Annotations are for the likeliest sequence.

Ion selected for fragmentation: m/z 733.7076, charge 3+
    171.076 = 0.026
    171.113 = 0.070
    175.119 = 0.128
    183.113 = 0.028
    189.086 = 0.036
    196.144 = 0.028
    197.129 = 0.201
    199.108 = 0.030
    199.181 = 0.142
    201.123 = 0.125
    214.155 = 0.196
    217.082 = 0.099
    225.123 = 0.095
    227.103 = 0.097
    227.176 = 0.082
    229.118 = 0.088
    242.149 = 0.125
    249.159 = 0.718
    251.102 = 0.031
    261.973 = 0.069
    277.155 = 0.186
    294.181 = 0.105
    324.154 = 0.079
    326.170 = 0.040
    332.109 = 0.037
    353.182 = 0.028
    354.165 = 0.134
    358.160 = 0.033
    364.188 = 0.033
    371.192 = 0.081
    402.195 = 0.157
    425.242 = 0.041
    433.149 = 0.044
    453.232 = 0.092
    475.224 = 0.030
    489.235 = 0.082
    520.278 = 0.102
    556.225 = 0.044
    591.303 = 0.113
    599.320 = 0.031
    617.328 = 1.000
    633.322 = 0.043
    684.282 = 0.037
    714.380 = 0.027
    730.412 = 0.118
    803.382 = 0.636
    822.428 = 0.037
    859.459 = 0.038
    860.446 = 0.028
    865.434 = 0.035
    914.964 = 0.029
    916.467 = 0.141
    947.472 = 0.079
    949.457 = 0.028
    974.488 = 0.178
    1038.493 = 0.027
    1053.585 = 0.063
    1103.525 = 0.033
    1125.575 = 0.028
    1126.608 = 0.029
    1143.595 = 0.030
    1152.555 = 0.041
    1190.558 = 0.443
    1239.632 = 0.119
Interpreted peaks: y6+ at 803.382, a2+ at 214.155, y6++ at 402.195, y7+ at 916.467, b3-NH3+ at 354.165, y1+ at 175.119, b2+ at 242.149, y4+ at 591.303, b2-NH3+ at 225.123, b4-NH3+ at 453.232, b3+ at 371.192, b10-H2O+ at 1152.555, int IPD at 326.170, b7-H2O+ at 822.428, y14++ at 865.434, y9+ at 1143.595, y15++ at 914.964, y9-H2O+ at 1125.575, b3-H2O+ at 353.182
Proposed peptide: QIEVLQESENIIPDC(+57.02)QKR [high, 90%]
Formula: C92H155N27O33S; Monoisotopic mass: 2198.1001 Da; Share of listed intensity explained: 30%; Bond coverage: 8 of 17; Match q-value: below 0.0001; From protein: Tubulin-specific chaperone A (TRIADDRAFT_54517, B3RS94); Residues: 55-72; Neutral mass: 2198.101 Da; Stretches of unproven order: Q1-I2, L5-E9, N10-I11, P13-D14, C15-K17
Apparently also in the isolation window: LYSEDELPPEFK/2 at m/z 733.86, with b2+ at 277.155, y2+ at 294.181, b3+ at 364.188, y4+ at 520.278, y5+ at 617.328, y6+ at 730.412, y7+ at 859.459, y8+ at 974.488, y9+ at 1103.525, y10+ at 1190.558

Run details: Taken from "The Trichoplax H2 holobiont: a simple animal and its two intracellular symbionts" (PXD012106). Sample: Trichoplax sp. H2. Experimental condition: material: whole animals. The enzyme used for digestion was trypsin. Spectra were recorded on Q Exactive using HCD fragmentation.